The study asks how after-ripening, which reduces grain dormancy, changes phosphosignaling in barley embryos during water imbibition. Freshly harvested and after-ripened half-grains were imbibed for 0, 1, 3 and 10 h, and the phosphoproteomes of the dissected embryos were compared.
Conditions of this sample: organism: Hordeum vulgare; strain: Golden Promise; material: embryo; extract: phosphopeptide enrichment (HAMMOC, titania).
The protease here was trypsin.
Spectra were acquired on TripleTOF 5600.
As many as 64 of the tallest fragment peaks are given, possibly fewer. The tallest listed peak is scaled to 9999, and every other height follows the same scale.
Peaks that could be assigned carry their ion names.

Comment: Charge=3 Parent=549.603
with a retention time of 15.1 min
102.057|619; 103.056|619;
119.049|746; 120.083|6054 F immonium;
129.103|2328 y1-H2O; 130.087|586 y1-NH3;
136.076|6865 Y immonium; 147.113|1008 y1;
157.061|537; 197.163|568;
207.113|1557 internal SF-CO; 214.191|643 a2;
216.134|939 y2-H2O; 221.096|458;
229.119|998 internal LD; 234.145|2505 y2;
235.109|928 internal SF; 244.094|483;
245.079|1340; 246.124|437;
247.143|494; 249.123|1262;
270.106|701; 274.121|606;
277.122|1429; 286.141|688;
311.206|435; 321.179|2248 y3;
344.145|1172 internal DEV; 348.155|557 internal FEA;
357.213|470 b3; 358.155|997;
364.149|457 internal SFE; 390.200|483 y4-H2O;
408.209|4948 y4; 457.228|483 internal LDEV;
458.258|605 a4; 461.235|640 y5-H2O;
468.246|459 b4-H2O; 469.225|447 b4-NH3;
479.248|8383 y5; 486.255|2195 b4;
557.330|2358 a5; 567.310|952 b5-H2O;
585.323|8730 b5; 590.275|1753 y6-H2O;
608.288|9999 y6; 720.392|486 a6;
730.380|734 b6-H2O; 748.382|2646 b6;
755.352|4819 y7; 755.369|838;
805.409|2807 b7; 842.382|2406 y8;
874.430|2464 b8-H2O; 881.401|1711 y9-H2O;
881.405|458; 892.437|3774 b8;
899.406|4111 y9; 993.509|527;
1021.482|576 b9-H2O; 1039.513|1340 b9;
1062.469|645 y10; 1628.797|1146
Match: KLDEVYGSFEASSSK (confidence 99%)
Modified residues: none
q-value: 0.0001